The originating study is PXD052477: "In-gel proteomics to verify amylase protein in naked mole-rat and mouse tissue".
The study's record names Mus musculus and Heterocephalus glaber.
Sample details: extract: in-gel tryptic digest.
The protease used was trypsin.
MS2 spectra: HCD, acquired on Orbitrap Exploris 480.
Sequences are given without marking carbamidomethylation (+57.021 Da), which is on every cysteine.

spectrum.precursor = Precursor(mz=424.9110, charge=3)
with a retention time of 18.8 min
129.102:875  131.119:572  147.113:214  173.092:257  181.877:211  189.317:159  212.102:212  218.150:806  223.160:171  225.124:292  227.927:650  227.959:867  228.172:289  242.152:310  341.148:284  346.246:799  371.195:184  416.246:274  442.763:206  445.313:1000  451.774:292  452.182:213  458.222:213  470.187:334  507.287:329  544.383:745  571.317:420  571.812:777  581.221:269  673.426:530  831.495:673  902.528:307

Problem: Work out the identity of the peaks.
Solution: {"147.113": "y1", "218.150": "y2", "346.246": "y3", "445.313": "y4", "223.160": "y4^2+", "544.383": "y5", "673.426": "y6", "831.495": "y8", "416.246": "y8^2+", "902.528": "y9", "451.774": "y9^2+", "242.152": "b2", "371.195": "b3", "129.102": "y1-H2O", "442.763": "y9-H2O^2+", "507.287": "y10-H2O^2+", "571.317": "y11-H2O^2+", "571.812": "y11-NH3^2+", "225.124": "b2-NH3", "228.172": "internal-VK"}

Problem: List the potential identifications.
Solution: IQEAGTEVVKAK
ID confidence: 99%

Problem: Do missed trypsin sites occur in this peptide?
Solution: 1; cleavage was missed after K10.